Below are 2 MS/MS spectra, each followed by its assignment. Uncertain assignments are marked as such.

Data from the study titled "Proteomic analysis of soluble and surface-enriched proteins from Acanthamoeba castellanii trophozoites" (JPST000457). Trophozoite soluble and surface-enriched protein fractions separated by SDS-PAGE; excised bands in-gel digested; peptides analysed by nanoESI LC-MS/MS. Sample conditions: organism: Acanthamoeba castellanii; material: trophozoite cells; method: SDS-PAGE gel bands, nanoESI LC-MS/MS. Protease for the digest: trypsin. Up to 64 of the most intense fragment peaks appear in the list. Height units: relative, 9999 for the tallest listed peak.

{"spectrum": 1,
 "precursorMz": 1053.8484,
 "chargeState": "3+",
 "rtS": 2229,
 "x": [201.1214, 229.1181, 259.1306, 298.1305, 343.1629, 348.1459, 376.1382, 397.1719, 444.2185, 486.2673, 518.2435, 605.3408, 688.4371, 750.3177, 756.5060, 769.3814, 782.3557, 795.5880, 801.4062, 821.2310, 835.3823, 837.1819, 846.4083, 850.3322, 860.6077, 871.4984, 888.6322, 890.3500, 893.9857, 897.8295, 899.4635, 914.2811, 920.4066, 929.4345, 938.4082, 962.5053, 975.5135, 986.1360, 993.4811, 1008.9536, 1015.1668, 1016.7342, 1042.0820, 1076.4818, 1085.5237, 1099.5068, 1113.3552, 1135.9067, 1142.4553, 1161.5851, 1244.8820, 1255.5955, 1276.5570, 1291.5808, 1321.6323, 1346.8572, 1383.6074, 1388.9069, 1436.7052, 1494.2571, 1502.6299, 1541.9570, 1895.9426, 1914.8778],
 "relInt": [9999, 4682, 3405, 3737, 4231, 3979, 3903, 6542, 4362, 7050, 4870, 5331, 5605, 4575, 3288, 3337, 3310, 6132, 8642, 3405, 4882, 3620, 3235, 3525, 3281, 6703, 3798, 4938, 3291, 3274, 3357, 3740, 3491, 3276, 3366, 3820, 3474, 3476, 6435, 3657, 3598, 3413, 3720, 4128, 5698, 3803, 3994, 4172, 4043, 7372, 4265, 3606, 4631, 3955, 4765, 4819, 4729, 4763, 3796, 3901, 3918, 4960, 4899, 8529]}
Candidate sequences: {"Q(deam)ASFGEEIPFQSKLGLDREASGFSSTITR": 0.25, "QASFGEEIPFQSKLGLDREASGFSSTITR with an M+1 precursor": 0.20, "QASFGEEIPFQ(deam)SKLGLDREASGFSSTITR": 0.10}
The extra dalton could be deamidation or an isotope peak.
Peaks accounted for (top candidate): 1436.7052 y26 2+

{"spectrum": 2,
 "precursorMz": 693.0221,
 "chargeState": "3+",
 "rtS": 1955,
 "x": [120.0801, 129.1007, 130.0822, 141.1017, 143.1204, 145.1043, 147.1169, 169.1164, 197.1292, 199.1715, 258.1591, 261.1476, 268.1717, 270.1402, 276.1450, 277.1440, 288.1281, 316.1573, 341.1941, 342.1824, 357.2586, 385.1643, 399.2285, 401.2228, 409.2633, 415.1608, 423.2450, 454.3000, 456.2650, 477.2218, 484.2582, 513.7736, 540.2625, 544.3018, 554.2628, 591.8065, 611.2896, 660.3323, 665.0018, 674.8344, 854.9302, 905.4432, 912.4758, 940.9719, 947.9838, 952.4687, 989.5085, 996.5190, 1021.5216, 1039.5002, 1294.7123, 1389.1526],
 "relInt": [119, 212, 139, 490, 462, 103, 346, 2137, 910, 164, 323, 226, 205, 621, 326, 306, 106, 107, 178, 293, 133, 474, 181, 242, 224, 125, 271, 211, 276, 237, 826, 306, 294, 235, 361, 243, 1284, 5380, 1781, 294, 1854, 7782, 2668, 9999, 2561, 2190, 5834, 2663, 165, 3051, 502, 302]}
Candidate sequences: {"VPATDVE(me)ALKSPLMGMFEK": 0.35, "VPATDVEALK(me)SPLMGMFEK": 0.30, "VPATD(me)VEALKSPLMGMFEK": 0.25}
The fragments leave the site open.
Peaks accounted for (top candidate): 120.0801 Imm-F; 197.1292 b2; 554.2628 y4; 611.2896 y5; 854.9302 y15 2+; 940.9719 y17 2+; 952.4687 y8; 989.5085 y18 2+; 1039.5002 y9